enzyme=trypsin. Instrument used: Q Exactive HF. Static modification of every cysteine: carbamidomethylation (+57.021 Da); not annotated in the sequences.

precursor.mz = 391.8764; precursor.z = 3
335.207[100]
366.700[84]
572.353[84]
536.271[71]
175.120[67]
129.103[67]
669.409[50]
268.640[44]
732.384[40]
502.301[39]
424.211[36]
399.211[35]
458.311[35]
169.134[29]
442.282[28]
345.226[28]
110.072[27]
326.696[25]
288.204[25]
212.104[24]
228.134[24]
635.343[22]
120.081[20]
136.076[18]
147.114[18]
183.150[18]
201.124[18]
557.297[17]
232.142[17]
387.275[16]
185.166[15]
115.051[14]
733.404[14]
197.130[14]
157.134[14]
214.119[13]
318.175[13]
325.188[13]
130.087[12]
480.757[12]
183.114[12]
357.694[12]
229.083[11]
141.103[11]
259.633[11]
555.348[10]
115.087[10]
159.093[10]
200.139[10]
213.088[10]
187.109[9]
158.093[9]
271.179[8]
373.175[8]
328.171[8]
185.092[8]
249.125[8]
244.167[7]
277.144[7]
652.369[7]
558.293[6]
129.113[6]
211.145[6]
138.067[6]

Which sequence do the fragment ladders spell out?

The precursor ion at m/z 391.8764 carries charge 3+, so its neutral mass is 1172.607 Da.

y ladder as read from the C-terminus, with water plus a proton (19.018) as the base:
y1 175.120: +156.102 = R
y3 399.211: +224.091 = tentatively H + S, order unknown
y4 536.271: +137.060 = H
y5 635.343: +99.072 = V
y6 732.384: +97.041 = P
Delta mass, final y ion to intact peptide (MH+): 441.23 = a gap that this step does not resolve

For the b series, read from the N-terminus and start from a proton (1.007):
b 115.051: +114.044 = maybe N, or G + G
b 214.119: +99.068 = V

From b 214.119, y 732.384 and the neutral mass: 228.12 = tentatively D + L/I, or E + V, order unknown

So far the sequence reads (114.044 Da)V(228.12 Da)PVH(224.091 Da)R, with masses in place of the unread parts.

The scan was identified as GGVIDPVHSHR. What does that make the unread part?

Gap 114.044 -> GG (114.043)
Gap 228.12 -> ID (228.111)
Gap 224.091 -> SH (224.091)
Total: 1172.605 Da calculated, 1172.607 Da from the precursor.

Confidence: almost certain, 99%
Annotation: 175.120: y1 +R; 399.211: y3 +SH; 536.271: y4 +H; 268.640: y4²⁺; 635.343: y5 +V; 318.175: y5²⁺; 732.384: y6 +P; 366.700: y6²⁺; 424.211: y7²⁺ +D; 480.757: y8²⁺ +I; 115.051: b2 +GG; 214.119: b3 +V; 158.093: y1-NH3; 259.633: y4-H2O²⁺; 357.694: y6-H2O²⁺; 110.072: immonium H; 129.113: immonium R